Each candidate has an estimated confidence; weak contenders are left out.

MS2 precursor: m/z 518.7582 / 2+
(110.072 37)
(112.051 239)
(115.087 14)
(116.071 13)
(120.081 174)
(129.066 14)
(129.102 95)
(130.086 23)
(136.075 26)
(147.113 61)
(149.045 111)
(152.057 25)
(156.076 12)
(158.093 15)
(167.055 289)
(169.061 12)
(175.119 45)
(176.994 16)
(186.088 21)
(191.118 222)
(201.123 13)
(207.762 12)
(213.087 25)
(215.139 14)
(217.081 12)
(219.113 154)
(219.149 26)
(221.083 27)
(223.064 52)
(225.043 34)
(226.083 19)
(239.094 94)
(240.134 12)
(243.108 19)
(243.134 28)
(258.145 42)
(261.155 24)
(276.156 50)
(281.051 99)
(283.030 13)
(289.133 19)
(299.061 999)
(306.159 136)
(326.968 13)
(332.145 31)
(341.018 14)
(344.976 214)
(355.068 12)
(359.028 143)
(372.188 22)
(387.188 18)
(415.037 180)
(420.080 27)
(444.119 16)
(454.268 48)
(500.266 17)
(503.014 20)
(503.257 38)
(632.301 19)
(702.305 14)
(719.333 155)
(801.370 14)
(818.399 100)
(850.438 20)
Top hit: AFVSENQNK
Confidence: 99%
Formula: C44H69N13O16
Monoisotopic mass: 1035.4985 Da
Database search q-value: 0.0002
Order not fixed by the main ion series: A1-F2, N6-Q7
Fragment annotation:
  120.081 Imm-F
  129.102 y1-H2O+
  130.086 y1-NH3+
  147.113 y1+
  191.118 a2+
  219.113 b2+
  261.155 y2+
  372.188 y3-NH3+
  503.257 y4+
  632.301 y5+
  702.305 y6-NH3+
  719.333 y6+
  801.370 y7-NH3+
  818.399 y7+

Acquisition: The peptides result from digestion with trypsin. The measurements used Q Exactive as the mass spectrometer and HCD for fragmentation.